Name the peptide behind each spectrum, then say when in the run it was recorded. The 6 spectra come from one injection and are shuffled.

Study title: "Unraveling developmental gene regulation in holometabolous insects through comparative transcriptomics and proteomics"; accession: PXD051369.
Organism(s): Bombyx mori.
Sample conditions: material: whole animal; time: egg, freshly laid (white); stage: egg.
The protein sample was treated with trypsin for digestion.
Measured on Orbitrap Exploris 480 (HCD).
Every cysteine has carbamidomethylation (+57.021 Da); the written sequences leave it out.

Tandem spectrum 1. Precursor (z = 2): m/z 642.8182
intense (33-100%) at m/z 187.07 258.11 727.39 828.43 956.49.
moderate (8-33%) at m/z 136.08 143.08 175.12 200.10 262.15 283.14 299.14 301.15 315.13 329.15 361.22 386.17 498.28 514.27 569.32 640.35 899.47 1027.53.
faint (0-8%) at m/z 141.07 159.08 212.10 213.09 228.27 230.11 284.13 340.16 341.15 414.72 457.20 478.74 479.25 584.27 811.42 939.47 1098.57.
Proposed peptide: ADAAGATSAAHVSR
P(correct): 99%
Fragment assignments: 143.08 int. AA, 159.08 a2, 175.12 y1, 187.07 b2, 200.10 int. AAG, 230.11 a3, 258.11 b3, 262.15 y2, 301.15 a4, 315.13 int. DAAG, 329.15 b4, 361.22 y3, 386.17 b5, 414.72 y8++, 457.20 b6, 498.28 y4, 514.27 y11++, 569.32 y5, 640.35 y6, 727.39 y7, 811.42 y8-NH3, 828.43 y8, 899.47 y9, 939.47 y10-NH3, 956.49 y10, 1027.53 y11, 1098.57 y12
tR = 26.2 min

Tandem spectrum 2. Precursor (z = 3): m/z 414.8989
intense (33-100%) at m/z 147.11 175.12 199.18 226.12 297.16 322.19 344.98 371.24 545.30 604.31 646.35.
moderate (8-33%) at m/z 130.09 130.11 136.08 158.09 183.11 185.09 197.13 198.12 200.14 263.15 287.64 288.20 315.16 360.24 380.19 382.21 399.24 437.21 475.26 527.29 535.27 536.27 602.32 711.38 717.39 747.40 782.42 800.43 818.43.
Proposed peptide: AKPQATTEQLR
P(correct): 99%
Fragment assignments: 158.09 y1-NH3, 175.12 y1, 183.11 b2-NH3, 200.14 b2, 288.20 y2, 297.16 int. PQA, 527.29 y4-H2O, 545.30 y4, 646.35 y5, 747.40 y6, 800.43 y7-H2O, 818.43 y7
tR = 26.7 min

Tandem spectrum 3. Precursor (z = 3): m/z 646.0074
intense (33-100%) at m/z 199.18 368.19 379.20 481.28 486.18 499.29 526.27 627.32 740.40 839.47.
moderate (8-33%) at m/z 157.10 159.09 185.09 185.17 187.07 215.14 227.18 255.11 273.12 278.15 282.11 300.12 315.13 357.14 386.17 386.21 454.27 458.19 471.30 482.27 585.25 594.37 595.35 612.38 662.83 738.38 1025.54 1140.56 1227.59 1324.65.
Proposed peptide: ILGNTIPSDGEVLTFTMK
P(correct): 99%
Fragment assignments: 157.10 int. PS-CO, 185.09 int. PS, 187.07 int. GE, 199.18 a2, 215.14 int. TI, 227.18 b2, 255.11 int. GNT-H2O, 273.12 int. GNT, 278.15 y2, 282.11 int. PSD-H2O, 300.12 int. PSD, 357.14 int. PSDG, 379.20 y3, 471.30 a5, 481.28 b5-H2O, 486.18 int. PSDGE, 499.29 b5, 526.27 y4, 585.25 int. PSDGEV, 594.37 b6-H2O, 595.35 b6-NH3, 612.38 b6, 627.32 y5, 662.83 y12++, 740.40 y6, 839.47 y7, 1025.54 y9, 1140.56 y10, 1227.59 y11, 1324.65 y12
tR = 106.3 min

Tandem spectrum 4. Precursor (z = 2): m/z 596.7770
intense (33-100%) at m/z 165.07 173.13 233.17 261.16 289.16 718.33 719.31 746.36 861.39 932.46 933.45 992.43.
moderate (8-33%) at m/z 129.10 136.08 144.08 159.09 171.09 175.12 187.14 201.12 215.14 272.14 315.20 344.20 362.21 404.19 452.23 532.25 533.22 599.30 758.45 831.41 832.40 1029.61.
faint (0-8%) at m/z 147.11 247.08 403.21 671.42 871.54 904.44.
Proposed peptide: SLMDFFYNR
P(correct): 99%
Fragment assignments: 136.08 immonium Y, 173.13 a2, 175.12 y1, 201.12 b2, 272.14 y2-NH3, 289.16 y2, 452.23 y3, 599.30 y4, 746.36 y5, 861.39 y6, 992.43 y7
Probably mixed in: FITLWENNR/2 at m/z 596.81, with 261.16 b2, 362.21 b3, 403.21 y3, 532.25 y4, 718.33 y5, 831.41 y6, 932.46 y7
tR = 107.2 min

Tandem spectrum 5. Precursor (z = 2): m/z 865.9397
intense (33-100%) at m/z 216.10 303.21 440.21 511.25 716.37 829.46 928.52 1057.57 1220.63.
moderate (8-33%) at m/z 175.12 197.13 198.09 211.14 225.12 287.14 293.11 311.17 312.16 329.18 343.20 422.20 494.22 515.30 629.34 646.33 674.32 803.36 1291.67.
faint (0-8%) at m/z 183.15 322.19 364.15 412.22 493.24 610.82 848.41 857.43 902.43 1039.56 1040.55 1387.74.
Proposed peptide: [Gln->pyro-Glu]-QISQAYEVLSNPDKR
P(correct): 99%
Fragment assignments: 175.12 y1, 197.13 a2, 198.09 int. SQ-H2O, 216.10 int. SQ, 225.12 b2, 287.14 int. SQA, 293.11 int. YE, 303.21 y2, 311.17 int. ISQ-H2O, 312.16 b3, 329.18 int. ISQ, 364.15 int. AYE, 412.22 a4, 422.20 b4-H2O, 440.21 b4, 493.24 b5-H2O, 494.22 b5-NH3, 511.25 b5, 515.30 y4, 610.82 y10++, 629.34 y5, 646.33 y11++, 674.32 b6, 716.37 y6, 803.36 b7, 829.46 y7, 857.43 parent-NH3++, 902.43 b8, 928.52 y8, 1039.56 y9-H2O, 1040.55 y9-NH3, 1057.57 y9, 1220.63 y10, 1291.67 y11
tR = 90.6 min

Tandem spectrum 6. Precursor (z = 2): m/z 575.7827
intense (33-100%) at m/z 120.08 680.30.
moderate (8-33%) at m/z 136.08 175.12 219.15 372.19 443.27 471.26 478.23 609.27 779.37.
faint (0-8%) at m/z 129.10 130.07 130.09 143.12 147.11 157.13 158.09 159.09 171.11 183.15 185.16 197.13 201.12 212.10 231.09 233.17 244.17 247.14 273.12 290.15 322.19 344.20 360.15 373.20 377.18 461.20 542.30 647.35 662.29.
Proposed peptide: [Gln->pyro-Glu]-QLFVAMTSDR
P(correct): 99%
Fragment assignments: 120.08 immonium F, 143.12 int. VA-CO, 158.09 y1-NH3, 171.11 int. VA, 175.12 y1, 197.13 a2, 219.15 int. FV-CO, 247.14 int. FV, 273.12 y2-NH3, 290.15 y2, 344.20 a3, 360.15 y3-NH3, 372.19 b3, 377.18 y3, 443.27 a4, 461.20 y4-NH3, 471.26 b4, 478.23 y4, 542.30 b5, 609.27 y5, 662.29 y6-H2O, 680.30 y6, 779.37 y7
tR = 106.5 min